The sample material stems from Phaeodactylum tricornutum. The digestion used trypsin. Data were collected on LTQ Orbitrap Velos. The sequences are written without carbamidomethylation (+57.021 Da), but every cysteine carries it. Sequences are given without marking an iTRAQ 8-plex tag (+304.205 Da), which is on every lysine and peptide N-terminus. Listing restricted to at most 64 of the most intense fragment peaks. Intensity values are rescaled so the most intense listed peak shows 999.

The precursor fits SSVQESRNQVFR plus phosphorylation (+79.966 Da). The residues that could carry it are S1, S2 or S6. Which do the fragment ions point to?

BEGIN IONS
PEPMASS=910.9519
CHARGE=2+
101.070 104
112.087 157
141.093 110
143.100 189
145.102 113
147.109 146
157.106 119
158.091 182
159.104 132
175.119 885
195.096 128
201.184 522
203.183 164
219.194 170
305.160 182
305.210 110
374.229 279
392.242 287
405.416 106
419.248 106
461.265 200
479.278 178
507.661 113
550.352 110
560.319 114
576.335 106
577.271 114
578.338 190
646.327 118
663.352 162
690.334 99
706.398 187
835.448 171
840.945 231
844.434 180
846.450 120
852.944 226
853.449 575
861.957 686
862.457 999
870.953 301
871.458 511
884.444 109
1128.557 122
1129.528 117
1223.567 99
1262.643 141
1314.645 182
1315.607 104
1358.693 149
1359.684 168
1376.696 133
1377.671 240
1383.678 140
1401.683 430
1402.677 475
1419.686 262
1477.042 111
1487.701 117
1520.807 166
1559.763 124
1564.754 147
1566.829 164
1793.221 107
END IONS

The modification is assigned to S6: SSVQES[+79.9663]RNQVFR. When tested against b2 at 479.278, b3 at 578.338 and b4 at 706.398, the placement at S6 holds and the placement at S2 does not. S6, not S1, is consistent with b1 at 392.242, b3 at 578.338 and b4 at 706.398.

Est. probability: 0.99
Ion assignments: 101.070 (Imm-Q), 112.087 (Imm-R-NH3), 157.106 (y1-H2O), 158.091 (y1-NH3), 175.119 (y1), 305.160 (y2-NH3), 305.210 (intact tag), 392.242 (b1), 461.265 (b2-H2O), 479.278 (b2), 550.352 (a3), 578.338 (b3), 646.327 (y5-NH3), 663.352 (y5), 706.398 (b4), 835.448 (b5), 861.957 (parent-H3PO4++), 862.457 (parent-H3PO4++ M+1)